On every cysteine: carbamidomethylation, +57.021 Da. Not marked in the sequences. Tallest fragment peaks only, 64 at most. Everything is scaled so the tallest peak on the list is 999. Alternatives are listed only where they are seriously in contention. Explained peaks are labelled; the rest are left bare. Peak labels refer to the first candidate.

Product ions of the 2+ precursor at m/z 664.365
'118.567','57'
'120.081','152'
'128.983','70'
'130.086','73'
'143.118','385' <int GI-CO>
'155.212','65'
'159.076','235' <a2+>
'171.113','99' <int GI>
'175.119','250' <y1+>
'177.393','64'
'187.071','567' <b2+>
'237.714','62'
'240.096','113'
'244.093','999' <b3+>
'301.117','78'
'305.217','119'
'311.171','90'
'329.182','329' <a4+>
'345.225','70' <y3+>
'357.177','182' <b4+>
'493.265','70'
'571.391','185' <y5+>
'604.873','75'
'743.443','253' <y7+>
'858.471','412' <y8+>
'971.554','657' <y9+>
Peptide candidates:
#1 DAGILDGDLLAVR: 99%
Molecular formula: C57H98N16O20
Calculated mass: 1326.7143 Da
Matched intensity: 81%
Backbone bonds with an ion: 8 of 12
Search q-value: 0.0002
Protein: LexA repressor (lexA, Q0K9E3)
Residues: 139-151
Species: Cupriavidus necator
Precursor neutral mass: 1326.715 Da

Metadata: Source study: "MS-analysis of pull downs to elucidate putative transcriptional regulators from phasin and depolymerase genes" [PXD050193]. The material is from Cupriavidus necator H16. Recorded for this sample: strain: Re2058/pCB113 (derived from H16); material: promoter pull-down eluate from crude protein extract; medium: mineral salts medium with canola oil and urea; treatment: promoter DNA pull-down. Protein cleavage by trypsin. What were the spectra measured on? Q Exactive HF. These are deconvoluted peaks, so an ion of higher charge, the precursor included, can appear at its 1+ m/z.